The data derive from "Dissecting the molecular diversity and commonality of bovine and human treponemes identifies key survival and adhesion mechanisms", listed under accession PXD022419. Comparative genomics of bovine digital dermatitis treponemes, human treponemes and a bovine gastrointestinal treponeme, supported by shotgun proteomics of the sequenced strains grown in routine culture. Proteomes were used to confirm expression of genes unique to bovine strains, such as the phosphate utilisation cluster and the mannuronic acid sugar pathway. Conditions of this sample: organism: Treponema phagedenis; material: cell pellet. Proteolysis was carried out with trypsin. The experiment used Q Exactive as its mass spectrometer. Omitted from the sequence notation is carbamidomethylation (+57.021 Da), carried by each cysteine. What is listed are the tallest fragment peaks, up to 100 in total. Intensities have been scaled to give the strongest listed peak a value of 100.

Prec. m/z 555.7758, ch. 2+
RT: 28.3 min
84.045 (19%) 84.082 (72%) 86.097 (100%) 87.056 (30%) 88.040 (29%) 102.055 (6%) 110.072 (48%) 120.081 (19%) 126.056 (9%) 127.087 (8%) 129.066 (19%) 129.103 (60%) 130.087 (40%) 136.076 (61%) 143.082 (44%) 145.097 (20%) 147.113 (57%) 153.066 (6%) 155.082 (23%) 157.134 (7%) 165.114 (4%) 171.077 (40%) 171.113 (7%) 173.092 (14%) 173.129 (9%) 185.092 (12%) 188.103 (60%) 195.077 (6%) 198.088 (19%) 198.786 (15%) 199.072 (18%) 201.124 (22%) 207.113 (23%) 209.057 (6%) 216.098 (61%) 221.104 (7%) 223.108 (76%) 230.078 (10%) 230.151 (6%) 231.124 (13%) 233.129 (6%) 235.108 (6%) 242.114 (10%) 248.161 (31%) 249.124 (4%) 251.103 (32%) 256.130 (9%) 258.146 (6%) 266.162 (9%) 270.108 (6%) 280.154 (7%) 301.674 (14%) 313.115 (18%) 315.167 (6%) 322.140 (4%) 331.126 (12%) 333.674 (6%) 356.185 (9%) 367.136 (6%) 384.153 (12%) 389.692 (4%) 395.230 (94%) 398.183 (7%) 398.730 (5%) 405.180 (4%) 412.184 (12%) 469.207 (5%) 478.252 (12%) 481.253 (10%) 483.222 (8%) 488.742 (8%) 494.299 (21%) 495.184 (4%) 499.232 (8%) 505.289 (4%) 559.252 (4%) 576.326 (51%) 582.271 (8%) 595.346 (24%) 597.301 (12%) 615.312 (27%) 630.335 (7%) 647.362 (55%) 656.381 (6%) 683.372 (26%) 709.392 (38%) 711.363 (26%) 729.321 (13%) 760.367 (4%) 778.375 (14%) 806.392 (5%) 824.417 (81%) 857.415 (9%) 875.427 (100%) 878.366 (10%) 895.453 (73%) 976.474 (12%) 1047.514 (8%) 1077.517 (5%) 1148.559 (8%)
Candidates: {"NTAN[Deamidated]NTVFTK": "fairly high, 95%"}
Molecular formula: C47H75N13O18; Monoisotopic mass: 1109.5353 Da; Explained intensity: 40%; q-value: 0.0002; Observed mass: 1109.537 Da
Marked peaks: 84.082 -> imm K-NH3, 87.056 -> a1, 120.081 -> imm F, 129.103 -> y1-H2O, 130.087 -> y1-NH3, 147.113 -> y1, 188.103 -> a2, 198.088 -> b2-H2O, 199.072 -> b2-NH3, 216.098 -> b2, 230.151 -> y2-H2O, 248.161 -> y2, 270.108 -> b3-NH3, 313.115 -> internal-N[Deamidated]NT-H2O, 315.167 -> internal-NTV, 331.126 -> internal-N[Deamidated]NT, 384.153 -> b4-H2O, 395.230 -> y3, 494.299 -> y4, 595.346 -> y5, 709.392 -> y6, 824.417 -> y7, 895.453 -> y8